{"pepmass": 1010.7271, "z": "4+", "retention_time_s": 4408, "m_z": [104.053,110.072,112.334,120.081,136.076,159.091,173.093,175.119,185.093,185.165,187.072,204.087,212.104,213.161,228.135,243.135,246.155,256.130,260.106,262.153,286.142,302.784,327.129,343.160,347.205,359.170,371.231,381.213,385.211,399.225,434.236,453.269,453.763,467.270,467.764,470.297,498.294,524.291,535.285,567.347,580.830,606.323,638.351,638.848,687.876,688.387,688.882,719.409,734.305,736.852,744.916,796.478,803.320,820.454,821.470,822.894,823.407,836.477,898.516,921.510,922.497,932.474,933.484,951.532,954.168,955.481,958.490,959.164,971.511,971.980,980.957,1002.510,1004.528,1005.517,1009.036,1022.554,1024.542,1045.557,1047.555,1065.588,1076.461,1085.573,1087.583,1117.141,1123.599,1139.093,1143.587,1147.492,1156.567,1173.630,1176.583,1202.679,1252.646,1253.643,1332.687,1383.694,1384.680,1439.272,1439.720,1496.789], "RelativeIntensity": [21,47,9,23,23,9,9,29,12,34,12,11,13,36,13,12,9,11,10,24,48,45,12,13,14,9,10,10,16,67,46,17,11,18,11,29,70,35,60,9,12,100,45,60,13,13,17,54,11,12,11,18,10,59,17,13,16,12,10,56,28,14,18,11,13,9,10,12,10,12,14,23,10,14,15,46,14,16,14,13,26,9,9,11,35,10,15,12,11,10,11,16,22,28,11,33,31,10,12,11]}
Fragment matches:
606.323,y6
498.294,b5
399.225,b4
535.285,y5
820.454,y8
921.510,y9
719.409,y7
286.142,int(VGE)
1022.554,y10
434.236,y4
213.161,b2
1123.599,y11
185.165,a2
1383.694,y13
470.297,a5
175.119,y1
1253.643,y12 13C
1252.646,y12
104.053,M immonium
385.211,int(VGEV)
1005.517,y10-NH3
347.205,y3
371.231,a4
381.213,b4-H2O
246.155,y2
Match: LVGEVPSSMTTESTATAMQSEMSTSIMETTTTLATSTAR
Estimated confidence: fairly high
Monoisotopic mass: 4038.8629 Da
Precursor error: +4.0 ppm
Share of listed intensity explained: 45%
Measured neutral mass: 4038.879 Da
Order not shown by the fragments: L1-V2, G3-E4, P6-I26

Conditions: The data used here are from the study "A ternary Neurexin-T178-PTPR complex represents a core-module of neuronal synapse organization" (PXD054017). The study's record names Mus musculus and Rattus norvegicus. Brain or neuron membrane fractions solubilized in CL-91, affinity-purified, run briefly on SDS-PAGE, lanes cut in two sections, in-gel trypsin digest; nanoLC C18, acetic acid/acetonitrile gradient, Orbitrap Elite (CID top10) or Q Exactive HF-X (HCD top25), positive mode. Proteolytic enzyme: trypsin. Fragmentation was done with HCD.